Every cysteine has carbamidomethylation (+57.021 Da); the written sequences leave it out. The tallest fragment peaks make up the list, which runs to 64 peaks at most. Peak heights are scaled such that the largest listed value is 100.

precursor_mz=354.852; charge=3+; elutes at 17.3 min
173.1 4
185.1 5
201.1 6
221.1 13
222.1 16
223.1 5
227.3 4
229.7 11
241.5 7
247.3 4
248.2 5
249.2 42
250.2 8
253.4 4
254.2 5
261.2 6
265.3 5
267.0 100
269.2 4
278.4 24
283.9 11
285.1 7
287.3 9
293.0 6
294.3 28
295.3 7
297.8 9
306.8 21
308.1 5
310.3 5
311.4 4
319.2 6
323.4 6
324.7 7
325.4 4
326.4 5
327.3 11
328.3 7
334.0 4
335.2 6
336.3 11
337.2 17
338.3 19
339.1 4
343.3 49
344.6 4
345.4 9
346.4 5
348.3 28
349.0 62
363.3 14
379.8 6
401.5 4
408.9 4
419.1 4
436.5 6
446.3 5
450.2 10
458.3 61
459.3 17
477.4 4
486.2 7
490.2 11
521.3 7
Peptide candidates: {"M[Oxidation]QLSQNVAR": 0.70}
Fragment annotation: 349.0 = prec-H2O 3+ | 458.3 = y8 2+ | 294.3 = y5 2+

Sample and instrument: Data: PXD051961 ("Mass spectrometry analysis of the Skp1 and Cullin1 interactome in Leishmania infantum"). In terms of species, the sample is from Leishmania infantum. Proteins were subjected to digestion with trypsin. For these measurements the instrument was LTQ Orbitrap Velos and fragmentation was done by CID. The fragment scans are low resolution (about ±0.5 m/z).